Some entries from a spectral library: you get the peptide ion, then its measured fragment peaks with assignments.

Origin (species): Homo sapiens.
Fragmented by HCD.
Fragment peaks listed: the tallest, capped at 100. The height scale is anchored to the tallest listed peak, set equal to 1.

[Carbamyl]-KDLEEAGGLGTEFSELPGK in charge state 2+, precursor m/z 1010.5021
```text
(144.113, 0.09) a1+
(147.113, 0.10) y1+
(175.119, 0.06)
(201.123, 0.02)
(204.135, 0.08) y2+
(216.098, 0.10)
(228.136, 0.02) internal GGL
(243.135, 0.07) internal LE
(270.109, 0.08) b2-NH3+
(283.177, 0.02) y3-H2O+
(287.135, 0.12) b2+
(301.187, 1.00) y3+
(345.142, 0.07)
(358.163, 0.02) internal DLE
(372.179, 0.05) internal LEE
(375.225, 0.02)
(383.192, 0.09) b3-NH3+
(387.199, 0.10)
(400.221, 0.13) b3+
(414.272, 0.18) y4+
(420.189, 0.02)
(438.198, 0.18)
(487.207, 0.02) internal DLEE
(489.210, 0.05)
(507.221, 0.10)
(512.237, 0.06) b4-NH3+
(525.232, 0.02)
(529.262, 0.10) b4+
(558.243, 0.02)
(619.332, 0.22)
(630.348, 0.11) y6+
(640.298, 0.02) b5-H2O+
(641.280, 0.06) b5-NH3+
(654.286, 0.17)
(658.303, 0.08) b5+
(672.297, 0.02)
(674.376, 0.06)
(712.314, 0.07) b6-NH3+
(718.537, 0.02)
(729.342, 0.06) b6+
(769.336, 0.02) b7-NH3+
(777.413, 0.07) y7+
(785.380, 0.05)
(826.361, 0.05) b8-NH3+
(843.393, 0.02) b8+
(851.447, 0.03)
(853.431, 0.03)
(866.425, 0.03)
(895.422, 0.02)
(906.454, 0.07) y8+
(914.472, 0.02)
(921.442, 0.02)
(928.467, 0.02)
(932.450, 0.02)
(934.467, 0.02)
(939.453, 0.06) b9-NH3+
(940.442, 0.02)
(944.484, 0.06)
(956.477, 0.05) b9+
(971.479, 0.02)
(978.468, 0.03)
(980.000, 0.04)
(988.996, 0.18)
(991.481, 0.04)
(993.486, 0.02)
(995.457, 0.02)
(1001.480, 0.06)
(1001.980, 0.09) precursor-NH3++
(1002.504, 0.06)
(1007.505, 0.05) y9+
(1025.530, 0.05)
(1028.512, 0.02)
(1046.521, 0.02) y10-H2O+
(1062.520, 0.03)
(1064.528, 0.34) y10+
(1092.542, 0.02)
(1140.617, 0.02)
(1177.620, 0.07) y11+
(1201.577, 0.02)
(1234.638, 0.14) y12+
(1237.658, 0.64)
(1244.571, 0.02)
(1259.668, 0.02)
(1260.659, 0.03)
(1291.656, 0.39) y13+
(1329.675, 0.02)
(1330.706, 0.07)
(1331.702, 0.08)
(1346.606, 0.02)
(1350.747, 0.08)
(1362.698, 0.28) y14+
(1460.755, 0.07)
(1491.733, 0.17) y15+
(1571.732, 0.02)
(1620.792, 0.06) y16+
(1675.865, 0.06)
(1676.818, 0.08)
(1702.798, 0.04) b16-NH3+
(1719.833, 0.02)
(1733.867, 0.02) y17+
```
Assignment confidence: very high

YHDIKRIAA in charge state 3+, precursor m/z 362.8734
```text
(84.081, 0.12) Imm-K-NH3
(86.092, 0.03)
(86.097, 0.59) Imm-L/I
(90.056, 0.29) y1+
(91.055, 0.05)
(95.011, 0.02)
(102.056, 0.03)
(110.072, 0.37) Imm-H
(112.014, 0.02)
(113.021, 0.07)
(116.071, 0.02)
(119.050, 0.07)
(120.081, 0.02)
(126.029, 0.02)
(129.103, 0.31)
(136.062, 0.06)
(136.076, 1.00) Imm-Y
(147.588, 0.02)
(155.119, 0.02)
(156.040, 0.02)
(161.092, 0.10) y2+
(166.061, 0.05)
(181.109, 0.02)
(185.042, 0.02)
(185.128, 0.02) internal IA
(201.037, 0.48)
(201.124, 0.07)
(202.045, 0.30)
(242.190, 0.03)
(244.214, 0.06)
(253.093, 0.33) internal HD
(261.150, 0.02)
(271.177, 0.02) y5-NH3++
(273.095, 0.06)
(273.136, 0.05) a2+
(277.709, 0.10)
(279.690, 0.06) y5++
(280.184, 0.03)
(284.103, 0.08)
(291.708, 0.05)
(294.505, 0.02)
(299.852, 0.05)
(300.181, 0.03)
(300.714, 0.13)
(301.129, 0.42) b2+
(302.186, 0.02)
(303.181, 0.09)
(308.521, 0.07) y8+++
(313.230, 0.02)
(317.190, 0.03)
(323.199, 0.02)
(323.531, 0.18)
(325.690, 0.02)
(331.137, 0.07)
(332.204, 0.02)
(332.863, 0.05)
(336.191, 0.02)
(336.232, 0.72) y6++
(338.867, 0.02)
(339.529, 0.02)
(344.194, 0.08)
(345.153, 0.08)
(347.212, 0.02)
(348.738, 0.05)
(356.207, 0.02)
(357.198, 0.06) precursor-NH3+++
(368.238, 0.02)
(381.119, 0.02)
(381.742, 0.08)
(382.239, 0.03)
(393.746, 0.11) y7++
(398.146, 0.07) b3-H2O+
(398.287, 0.02) internal IKR
(399.133, 0.07)
(403.752, 0.06)
(407.222, 0.02) b6++
(416.157, 0.45) b3+
(417.752, 0.06)
(418.248, 0.02)
(418.744, 0.03)
(419.269, 0.05)
(426.755, 0.10)
(430.278, 0.24) y4+
(441.255, 0.02)
(449.276, 0.03)
(449.766, 0.02)
(453.270, 0.02) y8-H2O++
(453.771, 0.02) y8-H2O++ iso1
(454.264, 0.05)
(462.210, 0.02)
(462.275, 0.59) y8++
(463.272, 0.10)
(469.325, 0.07) internal KRIA
(498.290, 0.05)
(508.292, 0.02)
(558.373, 0.38) y5+
(651.407, 0.05)
(671.459, 0.09) y6+
(786.481, 0.14) y7+
(1026.784, 0.02)
```
Assignment confidence: very high

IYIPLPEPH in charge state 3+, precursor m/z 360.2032
```text
(110.072, 0.26) Imm-H
(116.071, 0.03)
(136.076, 0.23) Imm-Y
(156.077, 0.56) y1+
(162.103, 0.01)
(166.061, 0.03)
(181.097, 0.01)
(181.626, 0.01)
(183.150, 0.22) internal IP-CO
(191.130, 0.01)
(199.108, 0.07) internal PE-CO
(207.124, 0.03)
(209.092, 0.01) internal PE-H2O
(211.144, 0.21) internal IP
(217.114, 0.01)
(227.103, 0.10) internal PE
(235.119, 0.63) y2-H2O+
(240.116, 0.17) y4++
(249.160, 0.46) a2+
(253.130, 1.00) y2+
(259.144, 0.03) b2-H2O+
(277.155, 0.72) b2+
(287.141, 0.01)
(324.157, 0.01) internal PEP
(324.228, 0.03) internal IPL
(345.218, 0.03)
(357.182, 0.01)
(364.162, 0.11) y3-H2O+
(372.229, 0.08) b3-H2O+
(374.208, 0.22) internal YIP
(382.172, 0.03) y3+
(390.239, 0.18) b3+
(402.203, 0.08)
(443.202, 0.03)
(459.297, 0.08) a4+
(479.226, 0.22) y4+
(479.291, 0.01)
(487.292, 0.10) b4+
```
Assignment confidence: very high

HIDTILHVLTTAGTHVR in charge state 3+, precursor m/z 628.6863
```text
(133.061, 0.02)
(136.076, 0.06)
(138.067, 0.02)
(147.113, 0.02)
(159.092, 0.03)
(175.119, 0.07) y1+
(185.091, 0.02)
(189.123, 0.02)
(199.181, 0.02) internal IL-CO
(201.124, 0.05) internal ID-CO
(203.066, 0.02)
(209.140, 0.02) internal HV-CO
(215.139, 0.03) internal TI
(219.080, 0.02)
(223.155, 0.31) a2+
(227.102, 0.02)
(227.175, 0.02) internal IL
(229.119, 0.02) internal ID
(231.061, 0.02)
(235.106, 0.02)
(237.134, 0.04) internal HV
(251.150, 0.21) b2+
(263.102, 0.05)
(274.186, 0.02) y2+
(302.099, 0.02)
(325.149, 0.02)
(330.165, 0.05) internal IDT
(350.217, 0.02) internal LHV
(358.162, 0.03)
(359.156, 0.11)
(401.732, 0.09)
(415.729, 1.00) b7++
(438.234, 0.05)
(443.141, 0.02)
(443.247, 0.02) internal IDTI
(451.265, 0.06) internal HVLT
(465.264, 0.39) b8++
(465.329, 0.02)
(467.225, 0.04) b4+
(486.257, 0.05)
(487.202, 0.05)
(507.810, 0.04)
(512.297, 0.02) y4+
(521.807, 0.13) b9++
(534.343, 0.01)
(536.290, 0.02)
(552.313, 0.07) a5+
(562.296, 0.04) b5-H2O+
(563.324, 0.09) b10-H2O++
(569.317, 0.16) y5+
(572.328, 0.02) b10++
(580.310, 0.19) b5+
(581.306, 0.03)
(596.331, 0.05) y11++
(596.836, 0.06) y11++ iso1
(604.840, 0.05)
(613.848, 0.02) b11-H2O++
(622.682, 0.07) precursor-H2O+++
(623.348, 0.06)
(633.253, 0.02)
(640.352, 0.19) y6+
(649.367, 0.06) b12-H2O++
(652.878, 0.02) y12++
(665.398, 0.06) a6+
(672.339, 0.06)
(674.342, 0.01)
(675.380, 0.02) b6-H2O+
(679.374, 0.02)
(680.794, 0.02)
(693.392, 0.62) b6+
(704.298, 0.03)
(705.327, 0.06)
(706.331, 0.06)
(709.178, 0.02)
(741.399, 0.27) y7+
(759.939, 0.02) y14++
(778.408, 0.06)
(785.416, 0.02)
(792.452, 0.05)
(799.424, 0.02)
(804.407, 0.02)
(805.399, 0.03)
(806.415, 0.05)
(808.449, 0.02) y15-H2O++
(817.458, 0.13) y15++
(825.445, 0.02)
(830.457, 0.09) b7+
(842.448, 0.64) y8+
(853.416, 0.02)
(873.995, 0.05) y16++
(893.498, 0.02)
(906.461, 0.02)
(929.533, 0.02)
(937.523, 0.02) y9-H2O+
(955.532, 0.76) y9+
(980.501, 0.02)
(1054.599, 0.29) y10+
(1191.667, 0.06) y11+
(1192.662, 0.06) y11+ iso1
(1255.634, 0.02)
```
Assignment confidence: very high

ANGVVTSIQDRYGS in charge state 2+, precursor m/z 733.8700
```text
(101.072, 0.02) Imm-Q
(102.056, 0.11)
(104.053, 0.03)
(106.050, 0.22) y1+
(115.087, 0.03)
(120.081, 0.03)
(129.066, 0.03)
(129.103, 0.77)
(130.050, 0.03)
(136.076, 0.15) Imm-Y
(141.066, 0.02)
(169.061, 0.03) b2-NH3+
(183.149, 0.09)
(185.092, 0.03)
(186.087, 0.19) b2+
(187.072, 0.06)
(201.087, 0.03)
(201.124, 0.06) internal VT
(211.146, 0.03)
(213.088, 0.08)
(215.139, 0.03)
(217.083, 0.07)
(225.099, 0.14) b3-H2O+
(226.082, 0.03) b3-NH3+
(226.118, 0.21)
(240.134, 0.10)
(243.109, 0.52) b3+
(243.132, 0.03)
(244.130, 0.08)
(258.109, 0.04)
(271.141, 0.11) internal NGV
(279.147, 0.05)
(296.173, 0.30)
(297.155, 0.41)
(299.136, 0.03)
(313.188, 0.06)
(314.183, 0.22) a4+
(324.166, 0.17) b4-H2O+
(325.150, 0.18) b4-NH3+
(337.152, 0.03)
(342.137, 0.03)
(342.177, 0.32) b4+
(355.159, 0.02)
(370.210, 0.03) internal NGVV
(396.224, 0.06)
(413.252, 0.09) a5+
(424.223, 0.10) b5-NH3+
(425.215, 0.04)
(426.202, 0.03)
(441.246, 0.03) b5+
(442.236, 0.03)
(468.209, 0.02)
(482.236, 0.17) y4+
(506.273, 0.03)
(514.267, 0.03)
(519.289, 0.03)
(524.281, 0.03) b6-H2O+
(585.245, 0.06)
(597.264, 0.16) y5+
(620.342, 0.04)
(656.368, 0.02)
(696.594, 0.03)
(696.847, 0.06)
(724.864, 0.03) precursor-H2O++
(725.321, 0.30) y6+
(726.398, 0.03)
(741.128, 0.03)
(765.130, 0.06)
(769.388, 0.06)
(769.639, 0.03)
(773.643, 0.02)
(774.148, 0.03)
(778.383, 0.07)
(782.385, 0.02)
(783.407, 0.02)
(785.399, 0.05)
(822.398, 0.06)
(830.900, 0.03)
(831.400, 0.08)
(838.404, 0.18) y7+
(871.091, 0.03)
(895.798, 0.02)
(901.462, 0.06)
(907.449, 0.06)
(907.802, 0.02)
(913.468, 0.02)
(916.381, 0.02)
(917.366, 0.02)
(925.439, 0.47) y8+
(962.130, 0.05)
(962.468, 0.06)
(962.797, 0.09)
(982.469, 0.03)
(1008.464, 0.02)
(1026.485, 1.00) y9+
(1107.525, 0.03)
(1125.314, 0.03)
(1125.555, 0.91) y10+
(1224.609, 0.06)
(1281.631, 0.06)
```
Assignment confidence: very high